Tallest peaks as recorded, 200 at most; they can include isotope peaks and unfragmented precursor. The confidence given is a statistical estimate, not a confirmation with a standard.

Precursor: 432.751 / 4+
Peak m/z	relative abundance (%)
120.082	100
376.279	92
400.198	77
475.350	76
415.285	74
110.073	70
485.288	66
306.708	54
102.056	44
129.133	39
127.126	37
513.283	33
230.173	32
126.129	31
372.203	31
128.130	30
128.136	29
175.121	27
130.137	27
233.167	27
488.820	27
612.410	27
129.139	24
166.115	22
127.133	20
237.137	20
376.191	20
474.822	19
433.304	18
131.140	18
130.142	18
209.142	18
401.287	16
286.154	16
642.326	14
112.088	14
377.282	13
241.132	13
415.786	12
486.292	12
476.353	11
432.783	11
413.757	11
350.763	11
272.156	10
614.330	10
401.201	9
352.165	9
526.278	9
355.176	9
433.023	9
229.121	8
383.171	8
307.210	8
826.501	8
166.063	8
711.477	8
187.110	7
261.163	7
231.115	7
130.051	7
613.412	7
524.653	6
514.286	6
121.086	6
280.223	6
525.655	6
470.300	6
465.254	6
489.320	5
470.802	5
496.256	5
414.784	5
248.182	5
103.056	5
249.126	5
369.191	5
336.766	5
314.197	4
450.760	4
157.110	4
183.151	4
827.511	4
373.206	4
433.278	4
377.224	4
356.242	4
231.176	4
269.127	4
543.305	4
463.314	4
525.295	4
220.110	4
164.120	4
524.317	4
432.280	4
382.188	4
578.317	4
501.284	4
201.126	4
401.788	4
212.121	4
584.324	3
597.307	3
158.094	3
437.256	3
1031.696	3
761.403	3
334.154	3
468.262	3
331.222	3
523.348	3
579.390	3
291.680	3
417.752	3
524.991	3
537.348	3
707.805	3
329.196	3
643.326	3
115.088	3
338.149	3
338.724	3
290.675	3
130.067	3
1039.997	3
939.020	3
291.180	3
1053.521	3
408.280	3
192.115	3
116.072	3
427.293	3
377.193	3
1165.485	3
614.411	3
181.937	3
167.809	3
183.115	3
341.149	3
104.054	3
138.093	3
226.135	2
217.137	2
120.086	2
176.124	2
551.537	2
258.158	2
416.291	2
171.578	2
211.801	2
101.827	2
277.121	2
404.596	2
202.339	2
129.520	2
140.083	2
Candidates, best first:
1) RENLEFIDVHVK[TMT6plex] (confidence 99%)
Cleavages seen: 10 of 11
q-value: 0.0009
From protein: Leukocyte elastase inhibitor A (Serpinb1a, Q9D154)
Peak identities: y_1 (376.279), y_2 (475.350), y_3 (612.410), y_3++ (306.708), y_4 (711.477), y_4++ (356.242), y_5 (826.501), y_5++ (413.757), y_6++ (470.300), b_2 (286.154), b_3 (400.198), b_4 (513.283), b_5 (642.326), b_2-NH3 (269.127), b_3-H2O (382.188), b_3-NH3 (383.171), b_4-NH3 (496.256), a_2 (258.158), a_3 (372.203), a_4 (485.288), a_5 (614.330), int(ID-CO) (201.126), int(VH-CO) (209.142), int(ID) (229.121), int(FI-CO) (233.167), int(VH) (237.137), int(EF-CO) (249.126), int(FI) (261.163), int(EF) (277.121), int(DVH) (352.165), int(FID) (376.191), immonium E (102.056), immonium H (110.073), immonium R-NH3 (112.088), immonium F (120.082), cleaved tag (230.173), tag reporter (126.129), tag reporter (127.126), tag reporter (127.133), tag reporter (128.130), tag reporter (128.136), tag reporter (129.133), tag reporter (129.139), tag reporter (130.137), tag reporter (130.142), tag reporter (131.140), immonium F isotope (121.086), cleaved tag isotope (231.176), y_3++ isotope (307.210), a_3 isotope (373.206), int(FID) isotope (377.193), y_1 isotope (377.282), b_3 isotope (401.201), y_6++ isotope (470.802), y_2 isotope (476.353), a_4 isotope (486.292), b_4 isotope (514.286), y_3 isotope (613.412), y_3 2nd isotope (614.411), b_5 isotope (643.326), y_5 isotope (827.511)

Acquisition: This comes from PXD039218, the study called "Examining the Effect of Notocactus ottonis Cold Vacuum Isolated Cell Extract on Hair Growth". Recorded for this sample: organism: Mus musculus; material: skin; treatment: vehicle (propylene glycol, ethanol, water); time: 1 week; fraction: 4. Protein cleavage by trypsin. Setup: Q Exactive, HCD.